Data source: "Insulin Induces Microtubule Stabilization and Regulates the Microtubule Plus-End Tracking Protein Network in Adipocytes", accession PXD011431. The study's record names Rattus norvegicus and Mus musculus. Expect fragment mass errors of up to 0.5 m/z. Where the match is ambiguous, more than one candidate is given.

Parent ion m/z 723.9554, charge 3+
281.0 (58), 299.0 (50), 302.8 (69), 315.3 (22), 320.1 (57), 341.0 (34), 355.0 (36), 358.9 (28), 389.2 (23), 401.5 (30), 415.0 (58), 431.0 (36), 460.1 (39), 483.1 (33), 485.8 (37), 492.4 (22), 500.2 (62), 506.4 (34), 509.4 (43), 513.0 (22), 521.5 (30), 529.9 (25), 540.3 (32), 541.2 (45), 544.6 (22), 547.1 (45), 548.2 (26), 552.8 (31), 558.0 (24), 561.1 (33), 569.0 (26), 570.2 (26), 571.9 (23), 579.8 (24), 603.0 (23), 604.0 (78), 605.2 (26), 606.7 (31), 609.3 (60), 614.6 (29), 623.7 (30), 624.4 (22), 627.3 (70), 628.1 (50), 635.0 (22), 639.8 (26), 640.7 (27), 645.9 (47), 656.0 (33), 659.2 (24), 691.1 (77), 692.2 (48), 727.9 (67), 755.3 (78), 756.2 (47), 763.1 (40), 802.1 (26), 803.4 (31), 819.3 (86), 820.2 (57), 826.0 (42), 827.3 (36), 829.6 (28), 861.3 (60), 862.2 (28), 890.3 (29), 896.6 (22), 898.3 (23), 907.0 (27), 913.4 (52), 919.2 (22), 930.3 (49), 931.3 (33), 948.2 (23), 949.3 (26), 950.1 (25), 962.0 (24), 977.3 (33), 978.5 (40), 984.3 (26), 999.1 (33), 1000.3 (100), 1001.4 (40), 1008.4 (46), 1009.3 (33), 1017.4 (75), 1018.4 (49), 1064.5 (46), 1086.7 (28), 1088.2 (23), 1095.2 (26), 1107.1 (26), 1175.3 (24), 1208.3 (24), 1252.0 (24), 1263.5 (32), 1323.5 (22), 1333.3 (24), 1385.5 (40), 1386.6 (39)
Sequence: RYS[Phospho]GDSDSSASSAQSGPM[Oxidation]GAR (0.90)
Mods: phosphorylation on S3 and oxidation on M18 | Formula: C80H129N28O39PS | Calculated mass: 2168.8430 Da | Mass error: +0.6 ppm | Explained intensity: 22% | Observed mass: 2168.844 Da | Residues whose order the peaks leave open: R1-Y2, S3-D5, S6-S8, S9-A10, Q14-S15, P17-R21
Peak identities:
ion	m/z
b2	320.1
b3-H3PO4	389.2
b10-H2O^2	544.6
y5	547.1
b5-H3PO4	561.1
y6	604.0
b13-H3PO4^2	627.3
b12^2	640.7
b5	659.2
b7-H3PO4 or b16-H3PO4^2	763.1
y8	819.3
y8 M+1	820.2
b7 or b17^2	861.3
y9	890.3
b8	948.2
b20-H3PO4^2	949.3
y10	977.3
y11	1064.5
b10-H2O	1088.2
b11-H2O	1175.3